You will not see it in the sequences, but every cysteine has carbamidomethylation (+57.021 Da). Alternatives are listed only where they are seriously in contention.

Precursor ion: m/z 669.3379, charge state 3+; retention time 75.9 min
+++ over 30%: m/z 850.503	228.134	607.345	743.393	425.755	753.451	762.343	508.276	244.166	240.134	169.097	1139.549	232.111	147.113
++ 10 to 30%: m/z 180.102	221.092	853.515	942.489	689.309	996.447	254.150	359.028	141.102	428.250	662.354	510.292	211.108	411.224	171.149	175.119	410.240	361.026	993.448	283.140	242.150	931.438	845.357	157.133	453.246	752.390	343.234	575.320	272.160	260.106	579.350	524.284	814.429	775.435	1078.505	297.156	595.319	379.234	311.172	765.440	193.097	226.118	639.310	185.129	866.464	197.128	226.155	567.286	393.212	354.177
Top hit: SNCKPSTFAYPPALEVPK
Certainty: 0.90
PTMs: only the fixed ones | Formula: C91H140N22O27S | Calculated mass: 2004.9979 Da | Matched intensity: 31% | Bond coverage: 6 of 17 | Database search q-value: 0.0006 | From protein: 26S proteasome non-ATPase regulatory subunit 1 (psmd1, A0A8C4GRV3) | Protein positions: 802-819 | Species: Dicentrarchus labrax | Precursor neutral mass: 2004.992 Da | Residues whose order the peaks leave open: S1-A9, P12-E15
Peak labels:
850.503 y8
607.345 internal PPALEV
425.755 y8++
753.451 y7
508.276 internal PPALE
244.166 y2
147.113 y1
510.292 internal PALEV
411.224 internal PALE
993.448 b9
343.234 y3
379.234 internal PPAL
226.155 y2-H2O

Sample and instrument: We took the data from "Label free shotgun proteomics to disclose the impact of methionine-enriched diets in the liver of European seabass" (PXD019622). Sample species: Dicentrarchus labrax. Enzyme: trypsin. Acquired on Q Exactive.